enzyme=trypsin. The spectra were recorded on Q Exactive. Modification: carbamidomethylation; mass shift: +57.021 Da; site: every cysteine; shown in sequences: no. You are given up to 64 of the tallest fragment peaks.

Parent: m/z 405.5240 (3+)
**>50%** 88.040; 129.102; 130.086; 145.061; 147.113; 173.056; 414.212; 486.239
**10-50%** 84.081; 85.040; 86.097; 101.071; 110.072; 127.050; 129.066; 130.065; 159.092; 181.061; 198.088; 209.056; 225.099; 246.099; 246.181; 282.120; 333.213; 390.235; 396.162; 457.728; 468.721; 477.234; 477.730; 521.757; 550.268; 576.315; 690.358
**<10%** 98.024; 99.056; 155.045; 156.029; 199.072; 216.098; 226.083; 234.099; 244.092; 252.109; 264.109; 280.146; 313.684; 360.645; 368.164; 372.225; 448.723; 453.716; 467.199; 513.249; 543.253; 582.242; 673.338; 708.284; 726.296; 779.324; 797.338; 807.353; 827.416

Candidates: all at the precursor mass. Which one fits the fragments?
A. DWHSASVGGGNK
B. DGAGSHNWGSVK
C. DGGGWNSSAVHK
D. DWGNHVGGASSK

Candidate B, DGAGSHNWGSVK. Counting the matched b and y ions gives 2 for A, 14 for B, 4 for C and 2 for D.

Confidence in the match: very strong
Fragment matches:
mz,ion
173.056,b2
486.239,y9^2
147.113,y1
145.061,a2
414.212,y7^2
88.040,a1
129.102,y1-H2O
130.086,y1-NH3
84.081,immonium K-NH3
690.358,y6
110.072,immonium H
390.235,y4
521.757,y10^2
457.728,y8^2
101.071,internal GA-CO
576.315,y5
477.730,y9-NH3^2
477.234,y9-H2O^2
246.181,y2
550.268,y11^2
129.066,internal GA
333.213,y3
282.120,internal GSH
159.092,immonium W
225.099,internal SH
396.162,internal GSHN
252.109,internal HN
827.416,y7
155.045,b2-H2O
264.109,internal GSH-H2O
244.092,b3
226.083,b3-H2O
513.249,y10-NH3^2
216.098,a3
372.225,y4-H2O
280.146,y5-NH3^2
448.723,y8-H2O^2